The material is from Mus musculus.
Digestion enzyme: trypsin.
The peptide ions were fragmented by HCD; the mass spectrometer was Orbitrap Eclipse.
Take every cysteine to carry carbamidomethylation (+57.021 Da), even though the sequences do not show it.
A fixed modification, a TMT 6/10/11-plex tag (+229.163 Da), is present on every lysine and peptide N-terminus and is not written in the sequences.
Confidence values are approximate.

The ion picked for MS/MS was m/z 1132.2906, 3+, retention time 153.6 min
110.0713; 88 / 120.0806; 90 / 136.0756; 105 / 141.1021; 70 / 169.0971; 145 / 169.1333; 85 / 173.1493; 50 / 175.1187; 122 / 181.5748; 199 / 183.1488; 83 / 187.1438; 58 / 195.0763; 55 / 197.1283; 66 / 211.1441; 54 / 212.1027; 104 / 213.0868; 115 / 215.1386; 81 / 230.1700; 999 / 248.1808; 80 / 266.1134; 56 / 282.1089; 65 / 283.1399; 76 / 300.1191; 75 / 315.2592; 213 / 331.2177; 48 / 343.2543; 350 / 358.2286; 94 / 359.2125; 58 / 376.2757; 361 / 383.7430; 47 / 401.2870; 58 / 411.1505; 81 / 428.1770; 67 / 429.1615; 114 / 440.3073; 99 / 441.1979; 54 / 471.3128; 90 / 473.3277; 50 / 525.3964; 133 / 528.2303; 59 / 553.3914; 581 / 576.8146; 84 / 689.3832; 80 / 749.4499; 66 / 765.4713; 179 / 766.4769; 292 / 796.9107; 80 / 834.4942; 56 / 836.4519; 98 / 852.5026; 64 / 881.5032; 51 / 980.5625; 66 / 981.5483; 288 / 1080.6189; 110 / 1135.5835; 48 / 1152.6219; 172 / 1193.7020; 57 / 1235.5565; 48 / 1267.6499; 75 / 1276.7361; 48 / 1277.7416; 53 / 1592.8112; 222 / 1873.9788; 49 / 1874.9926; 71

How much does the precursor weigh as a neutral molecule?
3393.850 Da, the result of (m/z minus 1.00728) times 3.

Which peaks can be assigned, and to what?
376.2757 = y1 +K | 766.4769 = y4 +YAR | 383.7430 = y4²⁺ | 881.5032 = y5 +D | 1152.6219 = y8 +AAE | 576.8146 = y8²⁺ | 1267.6499 = y9 +D | 1592.8112 = y12 +PVE | 796.9107 = y12²⁺ | 1873.9788 = y15 +PAL | 343.2543 = b1 +L | 440.3073 = b2 +P | 553.3914 = b3 +I | 765.4713 = b5 +PD | 852.5026 = b6 +S | 981.5483 = b7 +Q[+0.9840] | 1080.6189 = b8 +V | 1193.7020 = b9 +L | 749.4499 = y4-NH3 | 834.4942 = b6-H2O | 1276.7361 = b10-H2O | 315.2592 = a1 | 525.3964 = a3 | 141.1021 = internal-PA-CO | 169.0971 = internal-PA | 169.1333 = internal-PV-CO | 183.1488 = internal-PI-CO | 187.1438 = internal-LT-CO | 197.1283 = internal-PV | 211.1441 = internal-PI | 212.1027 = internal-NP | 213.0868 = internal-PD | 215.1386 = internal-LT | 282.1089 = internal-PDS-H2O | 283.1399 = internal-NPA | 300.1191 = internal-PDS | 429.1615 = internal-PDSQ[+0.9840] | 441.1979 = internal-PVED | 528.2303 = internal-PDSQ[+0.9840]V | 136.0756 = Imm-Y | 230.1700 = cleaved tag | 1277.7416 = b10-H2O isotope | 1874.9926 = y15 isotope

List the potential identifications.
#1 LPIPDSQ[+0.9840]VLTINPALPVEDAAEDYARK 0.98